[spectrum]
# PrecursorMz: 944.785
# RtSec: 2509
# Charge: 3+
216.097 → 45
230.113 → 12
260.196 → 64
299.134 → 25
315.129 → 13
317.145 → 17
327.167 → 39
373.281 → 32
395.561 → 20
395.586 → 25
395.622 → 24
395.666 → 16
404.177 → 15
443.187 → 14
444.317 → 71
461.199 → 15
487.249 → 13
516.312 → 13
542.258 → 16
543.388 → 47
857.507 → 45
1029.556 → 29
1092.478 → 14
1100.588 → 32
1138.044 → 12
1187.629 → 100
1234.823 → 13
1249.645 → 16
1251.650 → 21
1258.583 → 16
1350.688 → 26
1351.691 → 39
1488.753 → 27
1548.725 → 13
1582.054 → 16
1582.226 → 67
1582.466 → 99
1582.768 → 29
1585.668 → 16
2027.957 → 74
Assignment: TSQSGVSGTPTNNNHYSAGDNAEVAILK
Chance of being right: 0.90
Could also be: none in contention
Modifications: none | Formula: C117H186N36O46 | Calculated mass: 2831.3322 Da | Bond coverage: 12 of 27 | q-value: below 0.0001 | Protein: Microtubule-associated protein RP/EB family member 1 (G4VQH7) | Position in protein: 177-204 | Protein's organism: Schistosoma mansoni | Neutral mass: 2831.333 Da | Stretches of unproven order: T1-Q3, V6-H15, G19-D20, N21-E23, L27-K28
Labelled peaks: y_2 at 260.196, y_3 at 373.281, y_4 at 444.317, y_5 at 543.388, y_8 at 857.507, y_10 at 1029.556, y_11 at 1100.588, y_12 at 1187.629, y_13 at 1350.688, b_3 at 317.145, b_4 at 404.177, b_5 at 461.199, b_3-H2O at 299.134, b_5-H2O at 443.187, b_6-H2O at 542.258, internal-SQ at 216.097, internal-NAE at 315.129, y_13 M+1 at 1351.691

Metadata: The sample derives from Schistosoma mansoni. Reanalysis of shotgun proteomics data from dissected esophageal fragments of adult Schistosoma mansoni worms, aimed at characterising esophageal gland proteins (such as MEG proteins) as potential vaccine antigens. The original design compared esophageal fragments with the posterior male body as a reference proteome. Recorded for this sample: material: esophageal fragment of adult worm; time: adult, 45 days after mouse infection. Digestion protease: trypsin. Spectra were acquired on Q Exactive HF.